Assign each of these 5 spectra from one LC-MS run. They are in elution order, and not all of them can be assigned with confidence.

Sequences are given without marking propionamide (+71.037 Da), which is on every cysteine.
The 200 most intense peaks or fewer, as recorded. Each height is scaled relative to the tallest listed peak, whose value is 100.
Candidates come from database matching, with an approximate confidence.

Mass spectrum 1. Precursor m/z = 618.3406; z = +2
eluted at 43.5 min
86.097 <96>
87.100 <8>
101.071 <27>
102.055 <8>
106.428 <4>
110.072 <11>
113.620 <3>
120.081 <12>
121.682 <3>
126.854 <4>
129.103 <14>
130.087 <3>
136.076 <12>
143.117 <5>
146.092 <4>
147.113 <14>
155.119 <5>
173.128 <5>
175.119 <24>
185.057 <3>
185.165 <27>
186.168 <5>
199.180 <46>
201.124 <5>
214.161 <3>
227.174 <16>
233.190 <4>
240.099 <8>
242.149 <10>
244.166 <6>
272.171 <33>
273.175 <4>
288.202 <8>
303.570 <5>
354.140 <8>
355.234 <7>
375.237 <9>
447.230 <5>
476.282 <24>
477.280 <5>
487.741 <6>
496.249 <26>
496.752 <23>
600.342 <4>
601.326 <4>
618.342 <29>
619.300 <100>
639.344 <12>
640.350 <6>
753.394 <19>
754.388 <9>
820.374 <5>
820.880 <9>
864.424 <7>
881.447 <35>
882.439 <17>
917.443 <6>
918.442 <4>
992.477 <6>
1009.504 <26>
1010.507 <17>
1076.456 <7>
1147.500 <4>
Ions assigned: [(175.119, "y1 +R"), (288.202, "y2 +L"), (375.237, "y3 +S"), (476.282, "y4 +T"), (639.344, "y5 +Y"), (753.394, "y6 +N"), (881.447, "y7 +Q"), (1009.504, "y8 +Q"), (227.174, "b2 +IL"), (355.234, "b3 +Q"), (864.424, "y7-NH3"), (992.477, "y8-NH3"), (496.249, "y8-H2O²⁺"), (199.180, "a2"), (618.342, "parent²⁺"), (173.128, "internal SL-CO"), (201.124, "internal SL"), (242.149, "internal LQ"), (86.097, "Imm-L/I"), (101.071, "Imm-Q"), (136.076, "Imm-Y"), (87.100, "Imm-L/I isotope"), (496.752, "y8-H2O²⁺ isotope"), (640.350, "y5 isotope"), (1010.507, "y8 isotope")]
First choice: ILQQNYTSLR
Confidence: 99%
PTMs: none; Monoisotopic mass: 1234.6670 Da; Backbone bonds with an ion: 8 of 9; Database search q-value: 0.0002; From protein: Acyl-coenzyme A synthetase ACSM1, mitochondrial (ACSM1, Q9BEA2); Termini: one end was not made by the enzyme

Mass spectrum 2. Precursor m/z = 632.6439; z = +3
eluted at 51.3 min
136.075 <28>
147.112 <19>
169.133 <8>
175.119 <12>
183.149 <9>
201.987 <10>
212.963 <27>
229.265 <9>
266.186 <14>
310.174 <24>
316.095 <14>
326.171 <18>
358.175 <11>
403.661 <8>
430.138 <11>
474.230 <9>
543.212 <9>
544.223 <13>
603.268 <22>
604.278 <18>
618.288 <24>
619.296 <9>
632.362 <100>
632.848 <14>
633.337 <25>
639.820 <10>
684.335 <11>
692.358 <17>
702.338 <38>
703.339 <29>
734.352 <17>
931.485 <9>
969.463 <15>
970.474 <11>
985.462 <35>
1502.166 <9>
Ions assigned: [(147.112, "y1 +K"), (310.174, "y2 +Y"), (692.358, "y6"), (969.463, "y9 +GGY"), (639.820, "y12²⁺ +PP[Oxidation]V"), (618.288, "b5"), (358.175, "b6²⁺ +P"), (326.171, "internal PID"), (136.075, "Imm-Y"), (619.296, "b5 isotope"), (970.474, "y9 isotope")]
First choice: VKQDM[Oxidation]PP[Oxidation]VGGYGPIDYK
Confidence: 30%
Lower-ranked matches: VKQDM[Oxidation]P[Oxidation]PVGGYGPIDYK [5%]; something else [65%]

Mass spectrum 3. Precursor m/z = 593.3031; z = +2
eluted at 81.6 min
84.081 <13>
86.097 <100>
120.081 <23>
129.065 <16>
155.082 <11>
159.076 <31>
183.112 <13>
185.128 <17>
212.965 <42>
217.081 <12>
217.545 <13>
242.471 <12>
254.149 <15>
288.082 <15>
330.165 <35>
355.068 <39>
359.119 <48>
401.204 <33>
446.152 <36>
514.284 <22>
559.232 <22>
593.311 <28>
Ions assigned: [(288.082, "y3 +GDN[Ammonia-loss]"), (359.119, "y4 +A"), (446.152, "y5 +S"), (559.232, "y6 +L"), (217.081, "b2 +TD"), (330.165, "b3 +L"), (401.204, "b4 +A"), (514.284, "b5 +L"), (129.065, "internal AG"), (159.076, "internal SA"), (185.128, "internal LA"), (86.097, "Imm-L/I")]
First choice: TDLALILSAGDN[Ammonia-loss]
Confidence: 70%
Lower-ranked matches: something else [30%]

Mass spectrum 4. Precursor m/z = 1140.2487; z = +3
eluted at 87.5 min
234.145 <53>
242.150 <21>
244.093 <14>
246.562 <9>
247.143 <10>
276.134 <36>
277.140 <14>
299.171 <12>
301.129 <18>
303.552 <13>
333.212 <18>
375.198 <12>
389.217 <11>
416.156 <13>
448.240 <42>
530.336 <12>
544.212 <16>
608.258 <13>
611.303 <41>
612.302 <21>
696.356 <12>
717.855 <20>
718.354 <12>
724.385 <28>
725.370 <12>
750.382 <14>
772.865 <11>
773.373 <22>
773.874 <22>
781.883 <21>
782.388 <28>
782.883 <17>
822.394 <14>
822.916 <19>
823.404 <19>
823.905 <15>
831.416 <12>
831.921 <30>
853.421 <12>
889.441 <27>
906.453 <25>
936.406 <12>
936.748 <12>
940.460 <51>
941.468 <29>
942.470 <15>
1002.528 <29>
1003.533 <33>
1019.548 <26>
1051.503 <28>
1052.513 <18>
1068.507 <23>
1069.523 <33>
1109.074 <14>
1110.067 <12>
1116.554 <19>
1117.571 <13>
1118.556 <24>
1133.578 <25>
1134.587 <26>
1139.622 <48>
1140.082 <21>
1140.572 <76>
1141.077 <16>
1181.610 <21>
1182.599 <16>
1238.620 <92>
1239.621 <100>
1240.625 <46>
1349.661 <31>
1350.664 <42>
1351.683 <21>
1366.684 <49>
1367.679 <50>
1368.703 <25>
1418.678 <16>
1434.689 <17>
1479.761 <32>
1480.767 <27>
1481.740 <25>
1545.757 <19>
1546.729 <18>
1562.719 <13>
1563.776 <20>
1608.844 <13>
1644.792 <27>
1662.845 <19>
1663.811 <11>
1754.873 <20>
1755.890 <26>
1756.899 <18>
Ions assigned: [(234.145, "y2 +SK"), (333.212, "y3 +V"), (448.240, "y4 +D"), (611.303, "y5 +Y"), (724.385, "y6 +L"), (853.421, "y7 +E"), (940.460, "y8 +S"), (1068.507, "y9 +Q"), (1181.610, "y10 +L"), (1238.620, "y11 +G"), (1366.684, "y12 +Q"), (1479.761, "y13 +I"), (1754.873, "y15 +FQ"), (242.150, "b2 +QL"), (750.382, "b6"), (906.453, "b8 +GV"), (1019.548, "b9 +I"), (1133.578, "b10 +N"), (1434.689, "b12 +WD"), (717.855, "b12²⁺"), (781.883, "b13²⁺ +Q"), (831.416, "b14²⁺ +V"), (1051.503, "y9-NH3"), (1349.661, "y12-NH3"), (889.441, "b8-NH3"), (1002.528, "b9-NH3"), (1116.554, "b10-NH3"), (1545.757, "b13-NH3"), (772.865, "b13-H2O²⁺"), (773.373, "b13-NH3²⁺"), (1644.792, "b14-NH3"), (822.394, "b14-H2O²⁺"), (822.916, "b14-NH3²⁺"), (1109.074, "b19-H2O²⁺"), (244.093, "internal DQ"), (247.143, "internal VF"), (276.134, "internal FQ"), (299.171, "internal IQG"), (301.129, "internal NW"), (389.217, "internal FQI"), (416.156, "internal NWD"), (544.212, "internal NWDQ"), (277.140, "internal FQ isotope"), (612.302, "y5 isotope"), (718.354, "b12²⁺ isotope"), (773.874, "b13-NH3²⁺ isotope"), (782.388, "b13²⁺ isotope"), (782.883, "b13²⁺ 2nd isotope"), (831.921, "b14²⁺ isotope"), (941.468, "y8 isotope"), (942.470, "y8 2nd isotope"), (1003.533, "b9-NH3 isotope"), (1052.513, "y9-NH3 isotope"), (1134.587, "b10 isotope"), (1239.621, "y11 isotope"), (1240.625, "y11 2nd isotope"), (1350.664, "y12-NH3 isotope"), (1367.679, "y12 isotope"), (1480.767, "y13 isotope"), (1755.890, "y15 isotope"), (1756.899, "y15 2nd isotope")]
First choice: QLLEEHGVINWDQVFQIQGLQSELYDVSK as its M+3 isotope
Confidence: 95%
PTMs: none; Monoisotopic mass: 3414.7096 Da; Backbone bonds with an ion: 20 of 28; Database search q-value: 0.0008; From protein: Glycine N-acyltransferase-like protein (GLYATL3, E1BI09)

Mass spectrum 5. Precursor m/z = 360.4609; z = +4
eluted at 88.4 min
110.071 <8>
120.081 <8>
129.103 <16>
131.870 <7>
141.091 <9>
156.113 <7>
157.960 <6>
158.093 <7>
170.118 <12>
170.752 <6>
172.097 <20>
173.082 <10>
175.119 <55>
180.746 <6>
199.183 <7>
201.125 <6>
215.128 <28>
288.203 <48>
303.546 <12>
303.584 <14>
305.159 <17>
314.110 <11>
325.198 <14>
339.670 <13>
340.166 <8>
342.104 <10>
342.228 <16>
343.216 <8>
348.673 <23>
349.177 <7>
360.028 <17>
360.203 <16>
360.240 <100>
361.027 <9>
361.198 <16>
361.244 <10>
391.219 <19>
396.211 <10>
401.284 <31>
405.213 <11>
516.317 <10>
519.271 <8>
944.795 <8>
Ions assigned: [(175.119, "y1 +R"), (288.203, "y2 +I"), (401.284, "y3 +L"), (516.317, "y4 +D"), (305.159, "b5²⁺"), (348.673, "b6²⁺ +S"), (405.213, "b7²⁺ +I"), (519.271, "b9²⁺ +LD"), (158.093, "y1-NH3"), (120.081, "b2-H2O²⁺"), (339.670, "b6-H2O²⁺"), (340.166, "b6-NH3²⁺"), (396.211, "b7-H2O²⁺"), (201.125, "internal SI"), (110.071, "Imm-H"), (349.177, "b6²⁺ isotope")]
First choice: KQQSHSILDLIR as its M+1 isotope
Confidence: 99%
PTMs: none; Monoisotopic mass: 1436.8100 Da; Backbone bonds with an ion: 7 of 11; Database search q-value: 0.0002; From protein: Solute carrier family 22 (Organic cation/carnitine transporter), member 5 (SLC22A5, Q2KJE9)

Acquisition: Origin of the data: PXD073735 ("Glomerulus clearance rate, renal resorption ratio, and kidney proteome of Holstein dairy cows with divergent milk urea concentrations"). Biological source: Bos taurus. Sample details: strain: German Holstein; material: kidney cortex and medulla; medium: total mixed ration, 15% crude protein. The proteins underwent trypsin digestion. These spectra were measured on Q Exactive HF.